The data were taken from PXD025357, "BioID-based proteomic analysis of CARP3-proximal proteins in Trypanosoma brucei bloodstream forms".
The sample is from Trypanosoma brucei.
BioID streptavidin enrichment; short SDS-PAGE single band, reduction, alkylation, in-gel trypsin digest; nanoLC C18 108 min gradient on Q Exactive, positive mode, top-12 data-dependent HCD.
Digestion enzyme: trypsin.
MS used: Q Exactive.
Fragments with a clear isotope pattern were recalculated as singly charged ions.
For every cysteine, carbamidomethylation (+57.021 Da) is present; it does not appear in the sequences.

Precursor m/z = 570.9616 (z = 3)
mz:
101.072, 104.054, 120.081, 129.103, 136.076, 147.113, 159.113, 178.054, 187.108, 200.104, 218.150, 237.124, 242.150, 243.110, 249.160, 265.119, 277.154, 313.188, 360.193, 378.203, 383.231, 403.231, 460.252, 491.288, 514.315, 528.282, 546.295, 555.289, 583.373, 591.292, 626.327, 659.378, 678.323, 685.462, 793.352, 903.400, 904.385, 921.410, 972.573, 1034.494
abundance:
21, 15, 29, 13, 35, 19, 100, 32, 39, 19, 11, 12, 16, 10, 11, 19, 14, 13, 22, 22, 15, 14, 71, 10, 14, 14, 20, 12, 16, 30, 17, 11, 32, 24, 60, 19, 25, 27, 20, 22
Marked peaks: {"y1 +K": 147.113, "y2 +A": 218.150, "y4 +GQ": 403.231, "y5 +G": 460.252, "y6 +M": 591.292, "y7 +S": 678.323, "y8 +D": 793.352, "y9 +Q": 921.410, "y10 +L": 1034.494, "b2 +SV": 187.108, "y1-H2O": 129.103, "y9-H2O": 903.400, "y9-NH3": 904.385, "b4-H2O": 383.231, "b5-H2O": 546.295, "b6-H2O": 659.378, "a2": 159.113, "int. QA": 200.104, "int. TY-CO": 237.124, "int. LQ": 242.150, "int. GGQ": 243.110, "int. YL-CO": 249.160, "int. TY": 265.119, "int. YL": 277.154, "int. LTY-H2O": 360.193, "int. LTY": 378.203, "int. LTYL": 491.288, "imm. Q": 101.072, "imm. M": 104.054, "imm. Y": 136.076}
Top candidate: SVLTYLLQDSMGGQAK
Confidence: very high
Elemental formula: C74H123N19O25S; Bond coverage: 10 of 15; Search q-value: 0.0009; Protein: Kinesin-like protein (Tb10.61.1750, Q388B7); Species: Trypanosoma brucei; Peptide ends: one end was not made by the enzyme; Residues whose order the peaks leave open: S1-V2, L3-L6, G13-Q14